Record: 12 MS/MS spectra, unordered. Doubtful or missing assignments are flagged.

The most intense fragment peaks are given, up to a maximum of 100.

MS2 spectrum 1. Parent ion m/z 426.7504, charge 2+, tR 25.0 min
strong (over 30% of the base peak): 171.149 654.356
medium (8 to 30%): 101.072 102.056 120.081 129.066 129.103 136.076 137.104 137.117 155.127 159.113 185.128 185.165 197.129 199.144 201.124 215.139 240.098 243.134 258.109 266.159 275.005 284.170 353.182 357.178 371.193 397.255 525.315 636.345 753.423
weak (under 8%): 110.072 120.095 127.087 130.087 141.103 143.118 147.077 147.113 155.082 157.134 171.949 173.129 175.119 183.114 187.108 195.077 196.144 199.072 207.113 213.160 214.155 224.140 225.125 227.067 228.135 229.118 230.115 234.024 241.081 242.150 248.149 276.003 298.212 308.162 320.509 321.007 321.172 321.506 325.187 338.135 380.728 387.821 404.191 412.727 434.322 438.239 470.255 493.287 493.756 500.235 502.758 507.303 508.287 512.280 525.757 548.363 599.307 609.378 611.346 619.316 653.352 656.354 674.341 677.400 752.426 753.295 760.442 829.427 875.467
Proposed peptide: VVEQLEK[Label:13C(6)15N(2)] (prob. 99%)
Theoretical neutral mass: 851.4844 Da; Precursor mass error: +2.2 ppm; Order not fixed by the main ion series: none
Fragment annotation: 101.072 Q immonium | 102.056 E immonium | 137.117 y1-H2O | 155.127 y1 | 171.149 a2 | 199.144 b2 | 201.124 int(VE-CO) | 214.155 int(QL-CO) | 215.139 int(LE-CO) | 225.125 int(LE-H2O) | 229.118 int(VE) | 230.115 int(EQ-CO) | 240.098 int(EQ-H2O) | 242.150 int(QL) | 243.134 int(LE) | 258.109 int(EQ) | 266.159 y2-H2O | 284.170 y2 | 353.182 int(EQL-H2O) | 357.178 int(VEQ) | 371.193 int(EQL) | 397.255 y3 | 438.239 b4-H2O | 500.235 int(EQLE) | 507.303 y4-H2O | 508.287 y4-NH3 | 525.315 y4 | 636.345 y5-H2O | 654.356 y5 | 753.423 y6

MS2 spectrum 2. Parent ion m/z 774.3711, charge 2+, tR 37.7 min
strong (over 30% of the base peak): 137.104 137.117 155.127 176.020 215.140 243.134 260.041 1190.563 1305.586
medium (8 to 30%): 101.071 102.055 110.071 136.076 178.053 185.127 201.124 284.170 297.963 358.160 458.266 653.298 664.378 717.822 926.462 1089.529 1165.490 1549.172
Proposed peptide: LEDTYFDR[Label:13C(6)15N(4)]DVEK[Label:13C(6)15N(2)] (prob. 99%)
Theoretical neutral mass: 1546.7270 Da; Precursor mass error: +0.4 ppm; Order not fixed by the main ion series: F6-D7, R8-D9
Fragment annotation: 102.055 E immonium | 136.076 Y immonium | 137.117 y1-H2O | 155.127 y1 | 215.140 a2 | 243.134 b2 | 284.170 y2 | 358.160 b3 | 653.298 y10++ | 664.378 y5 | 717.822 y11++ | 926.462 y7 | 1089.529 y8 | 1165.490 b9 | 1190.563 y9 | 1305.586 y10

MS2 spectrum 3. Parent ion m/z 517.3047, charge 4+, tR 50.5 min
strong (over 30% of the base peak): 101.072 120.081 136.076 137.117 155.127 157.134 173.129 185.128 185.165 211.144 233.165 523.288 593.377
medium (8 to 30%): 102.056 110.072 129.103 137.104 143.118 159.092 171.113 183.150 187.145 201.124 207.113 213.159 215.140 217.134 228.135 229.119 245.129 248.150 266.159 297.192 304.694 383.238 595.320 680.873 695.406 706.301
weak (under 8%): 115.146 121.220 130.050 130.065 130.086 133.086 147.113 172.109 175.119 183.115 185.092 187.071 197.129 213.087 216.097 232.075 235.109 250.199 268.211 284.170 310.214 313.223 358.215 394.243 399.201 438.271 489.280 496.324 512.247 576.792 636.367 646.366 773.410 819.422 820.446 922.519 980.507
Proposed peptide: LR[Label:13C(6)15N(4)]NELQTDK[Label:13C(6)15N(2)]PFIPLVEK[Label:13C(6)15N(2)] (prob. 99%)
Theoretical neutral mass: 2065.1782 Da; Precursor mass error: +5.6 ppm; Order not fixed by the main ion series: L1-N3, Q6-D8, K9-F11
Fragment annotation: 101.072 Q immonium | 102.056 E immonium | 120.081 F immonium | 137.117 y1-H2O | 155.127 y1 | 266.159 y2-H2O | 284.170 y2 | 297.192 y5++ | 310.214 int(PLV) | 358.215 int(PFI) | 383.238 y3 | 394.243 b3 | 496.324 y4 | 523.288 b4 | 593.377 y5 | 636.367 b5 | 680.873 b11++ | 980.507 b8

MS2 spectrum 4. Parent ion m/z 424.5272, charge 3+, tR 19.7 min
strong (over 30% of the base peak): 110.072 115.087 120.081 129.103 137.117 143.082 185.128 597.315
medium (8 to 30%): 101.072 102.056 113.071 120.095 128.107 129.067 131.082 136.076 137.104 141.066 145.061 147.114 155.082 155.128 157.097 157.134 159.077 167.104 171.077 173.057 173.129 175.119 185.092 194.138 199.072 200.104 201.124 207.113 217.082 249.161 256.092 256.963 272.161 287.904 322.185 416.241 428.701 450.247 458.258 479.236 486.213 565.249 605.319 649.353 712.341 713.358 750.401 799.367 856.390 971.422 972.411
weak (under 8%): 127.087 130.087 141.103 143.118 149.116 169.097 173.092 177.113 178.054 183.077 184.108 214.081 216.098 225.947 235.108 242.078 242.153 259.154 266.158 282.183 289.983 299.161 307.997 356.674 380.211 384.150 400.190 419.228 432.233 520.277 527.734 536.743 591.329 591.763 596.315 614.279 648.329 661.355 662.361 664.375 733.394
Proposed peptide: AAGTDGSDFQHR[Label:13C(6)15N(4)] (prob. 99%)
Theoretical neutral mass: 1270.5566 Da; Precursor mass error: +2.5 ppm; Order not fixed by the main ion series: none
Fragment annotation: 101.072 Q immonium | 110.072 H immonium | 115.087 a2 | 120.081 F immonium | 143.082 b2 | 185.128 y1 | 200.104 b3 | 299.161 y4++ | 322.185 y2 | 356.674 y5++ | 400.190 y6++ | 428.701 y7++ | 432.233 y3-H2O | 450.247 y3 | 486.213 y8++ | 527.734 y9-H2O++ | 536.743 y9++ | 565.249 y10++ | 591.763 y11-H2O++ | 597.315 y4 | 712.341 y5 | 799.367 y6 | 856.390 y7 | 971.422 y8

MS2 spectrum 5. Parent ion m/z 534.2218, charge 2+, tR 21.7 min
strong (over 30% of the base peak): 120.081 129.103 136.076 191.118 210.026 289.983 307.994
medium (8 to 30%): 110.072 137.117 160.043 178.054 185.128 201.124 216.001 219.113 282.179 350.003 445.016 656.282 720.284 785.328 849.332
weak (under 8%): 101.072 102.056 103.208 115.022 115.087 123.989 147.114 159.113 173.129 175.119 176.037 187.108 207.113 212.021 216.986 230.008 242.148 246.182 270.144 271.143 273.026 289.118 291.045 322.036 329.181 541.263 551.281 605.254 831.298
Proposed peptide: AFEDEM[Oxidation]SGR[Label:13C(6)15N(4)] (prob. 80%); else other (prob. 20%)
Fragment annotation: 102.056 E immonium | 120.081 F immonium | 185.128 y1 | 191.118 a2 | 219.113 b2 | 242.148 y2 | 329.181 y3 | 541.263 y5-CH4SO | 605.254 y5 | 720.284 y6 | 785.328 y7-CH4SO | 849.332 y7

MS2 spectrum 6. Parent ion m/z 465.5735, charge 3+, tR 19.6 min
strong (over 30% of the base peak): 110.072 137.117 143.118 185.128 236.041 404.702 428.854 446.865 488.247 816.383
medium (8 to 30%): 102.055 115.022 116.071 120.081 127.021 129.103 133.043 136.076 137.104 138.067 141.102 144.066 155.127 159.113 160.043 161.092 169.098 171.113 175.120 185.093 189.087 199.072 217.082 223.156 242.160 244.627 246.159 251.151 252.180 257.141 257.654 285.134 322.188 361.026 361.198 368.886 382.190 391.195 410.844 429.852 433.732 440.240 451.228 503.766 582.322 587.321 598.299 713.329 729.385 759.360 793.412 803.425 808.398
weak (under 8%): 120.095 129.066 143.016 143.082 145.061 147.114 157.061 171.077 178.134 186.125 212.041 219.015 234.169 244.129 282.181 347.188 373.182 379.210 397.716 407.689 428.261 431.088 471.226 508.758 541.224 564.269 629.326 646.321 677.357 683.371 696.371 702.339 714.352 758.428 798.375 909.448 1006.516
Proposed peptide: HIQK[Carbamidomethyl]EDVPSER (prob. 40%); else HIQKE[Carbamidomethyl]DVPSER (prob. 25%); else HIQKED[Carbamidomethyl]VPSER (prob. 5%); else other (prob. 30%)
These differ only in where the modification sits.
Fragment annotation (top candidate): 102.055 E immonium | 110.072 H immonium | 175.120 y1 | 223.156 a2 | 244.627 y4++ | 251.151 b2 | 347.188 b5++ | 361.198 b3-H2O | 373.182 y3-H2O | 379.210 b3 | 382.190 y9+++ | 391.195 y3 | 404.702 b6++ | 471.226 y4-NH3 | 488.247 y4 | 508.758 y8++ | 564.269 y9-NH3++ | 587.321 y5 | 629.326 y10++ | 702.339 y6 | 808.398 b6

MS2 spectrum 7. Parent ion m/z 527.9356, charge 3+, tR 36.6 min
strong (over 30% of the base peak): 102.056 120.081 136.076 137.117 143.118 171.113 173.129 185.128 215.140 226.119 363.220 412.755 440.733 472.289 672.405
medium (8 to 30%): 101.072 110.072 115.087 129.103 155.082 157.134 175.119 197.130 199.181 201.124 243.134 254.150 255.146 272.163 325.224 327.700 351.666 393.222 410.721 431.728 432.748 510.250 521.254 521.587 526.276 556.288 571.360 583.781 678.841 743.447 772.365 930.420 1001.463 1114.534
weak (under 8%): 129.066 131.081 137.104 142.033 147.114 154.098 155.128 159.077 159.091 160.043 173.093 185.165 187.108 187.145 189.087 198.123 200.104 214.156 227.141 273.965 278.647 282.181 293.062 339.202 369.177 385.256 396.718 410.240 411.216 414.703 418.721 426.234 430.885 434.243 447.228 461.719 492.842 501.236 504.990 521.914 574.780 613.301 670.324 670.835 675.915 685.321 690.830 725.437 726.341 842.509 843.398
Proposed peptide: LEPQIASASEYAHR[Label:13C(6)15N(4)] (prob. 98%)
Theoretical neutral mass: 1580.7822 Da; Precursor mass error: +1.7 ppm; Order not fixed by the main ion series: L1-E2, P3-Q4, A12-H13
Fragment annotation: 101.072 Q immonium | 102.056 E immonium | 110.072 H immonium | 136.076 Y immonium | 185.128 y1 | 215.140 a2 | 243.134 b2 | 278.647 y4++ | 393.222 y3 | 501.236 y9++ | 556.288 y4 | 613.301 y11-NH3++ | 670.324 y12++ | 685.321 y5 | 690.830 b13-NH3++ | 726.341 y13-NH3++ | 772.365 y6 | 843.398 y7 | 930.420 y8 | 1001.463 y9 | 1114.534 y10

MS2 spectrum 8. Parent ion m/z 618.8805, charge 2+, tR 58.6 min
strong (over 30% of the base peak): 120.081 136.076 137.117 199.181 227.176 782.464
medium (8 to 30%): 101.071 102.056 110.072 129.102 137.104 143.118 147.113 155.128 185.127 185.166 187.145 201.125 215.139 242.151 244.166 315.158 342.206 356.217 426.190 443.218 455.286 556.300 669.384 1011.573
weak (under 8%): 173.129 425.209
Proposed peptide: LLEVIILQC[Carbamidomethyl]K[Label:13C(6)15N(2)] (prob. 99%)
Theoretical neutral mass: 1235.7403 Da; Precursor mass error: +5.0 ppm; Order not fixed by the main ion series: none
Fragment annotation: 101.071 Q immonium | 102.056 E immonium | 137.117 y1-H2O | 155.128 y1 | 199.181 a2 | 227.176 b2 | 242.151 int(LQ) | 315.158 y2 | 356.217 b3 | 425.209 y3-H2O | 426.190 y3-NH3 | 443.218 y3 | 455.286 b4 | 556.300 y4 | 669.384 y5 | 782.464 y6

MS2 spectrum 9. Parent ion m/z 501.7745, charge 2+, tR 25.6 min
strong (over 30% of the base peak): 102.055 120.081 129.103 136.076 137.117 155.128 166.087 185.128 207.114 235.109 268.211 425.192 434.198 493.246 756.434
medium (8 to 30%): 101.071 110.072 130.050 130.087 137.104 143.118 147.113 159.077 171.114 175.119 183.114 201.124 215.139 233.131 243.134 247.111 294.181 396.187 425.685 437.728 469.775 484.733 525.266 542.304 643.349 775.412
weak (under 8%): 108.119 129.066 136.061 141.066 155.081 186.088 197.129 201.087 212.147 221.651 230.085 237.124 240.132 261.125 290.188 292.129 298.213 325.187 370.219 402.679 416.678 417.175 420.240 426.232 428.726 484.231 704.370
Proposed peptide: VM[Oxidation]LTTAGGTK[Label:13C(6)15N(2)] (prob. 80%); else other (prob. 20%)
Fragment annotation: 137.117 y1-H2O | 155.128 y1 | 183.114 b2-CH4SO | 247.111 b2 | 370.219 y4 | 469.775 p-CH4SO++ | 542.304 y6 | 643.349 y7 | 756.434 y8

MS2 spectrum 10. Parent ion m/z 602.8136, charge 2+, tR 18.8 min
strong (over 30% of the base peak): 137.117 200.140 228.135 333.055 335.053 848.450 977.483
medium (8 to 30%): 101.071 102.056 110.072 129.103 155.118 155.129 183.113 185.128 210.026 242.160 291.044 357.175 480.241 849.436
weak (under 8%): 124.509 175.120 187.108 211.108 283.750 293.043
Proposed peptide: NLEGANQHVSK[Label:13C(6)15N(2)] (prob. 80%); else other (prob. 20%)
Fragment annotation: 101.071 Q immonium | 102.056 E immonium | 110.072 H immonium | 137.117 y1-H2O | 155.129 y1 | 187.108 int(VS) | 200.140 a2 | 211.108 b2-NH3 | 228.135 b2 | 242.160 y2 | 357.175 b3 | 480.241 y9-H2O++ | 848.450 y8 | 977.483 y9

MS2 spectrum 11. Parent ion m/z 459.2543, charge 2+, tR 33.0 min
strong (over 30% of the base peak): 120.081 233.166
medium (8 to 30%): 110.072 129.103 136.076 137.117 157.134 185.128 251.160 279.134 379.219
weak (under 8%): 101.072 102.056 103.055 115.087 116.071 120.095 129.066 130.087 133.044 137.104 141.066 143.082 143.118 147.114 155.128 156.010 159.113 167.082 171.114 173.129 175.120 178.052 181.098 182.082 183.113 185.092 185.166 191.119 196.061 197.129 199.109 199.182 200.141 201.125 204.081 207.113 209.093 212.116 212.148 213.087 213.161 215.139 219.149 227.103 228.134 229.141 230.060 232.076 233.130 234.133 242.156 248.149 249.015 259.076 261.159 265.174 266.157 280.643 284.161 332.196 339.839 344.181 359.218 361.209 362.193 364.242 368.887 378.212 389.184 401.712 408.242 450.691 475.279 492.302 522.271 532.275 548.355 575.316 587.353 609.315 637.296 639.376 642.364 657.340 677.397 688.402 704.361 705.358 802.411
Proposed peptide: no peptide assigned

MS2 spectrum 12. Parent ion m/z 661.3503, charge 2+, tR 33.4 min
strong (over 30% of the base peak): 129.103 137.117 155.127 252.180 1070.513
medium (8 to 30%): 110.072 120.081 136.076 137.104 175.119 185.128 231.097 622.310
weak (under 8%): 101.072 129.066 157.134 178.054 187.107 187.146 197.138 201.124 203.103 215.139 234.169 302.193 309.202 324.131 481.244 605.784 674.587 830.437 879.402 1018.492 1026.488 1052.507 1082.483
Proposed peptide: TEISFR[Label:13C(6)15N(4)]PNDPK[Label:13C(6)15N(2)] (prob. 55%); else other (prob. 45%)
Fragment annotation: 120.081 F immonium | 137.117 y1-H2O | 155.127 y1 | 201.124 int(IS) | 203.103 a2 | 231.097 b2 | 234.169 y2-H2O | 252.180 y2 | 481.244 y4 | 1052.507 b9-H2O | 1070.513 b9

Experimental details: The study looks for host proteins near annexin A3 (ANXA3) in hepatitis C virus-infected hepatoma cells, using BioID2 proximity labeling with SILAC quantification. ANXA3-BioID2 or BioID2-only cells, HCV-infected or uninfected, were biotin-labeled. SILAC-labeled Huh7.5 cells, biotin labeling, streptavidin pull-down of mixed light/heavy lysates, SDS-PAGE and in-gel trypsin digestion; nanoAcquity C18 60 min gradient, Q Exactive DDA top15 HCD. Proteolysis: trypsin. The peptide ions were fragmented by HCD; the mass spectrometer was Q Exactive.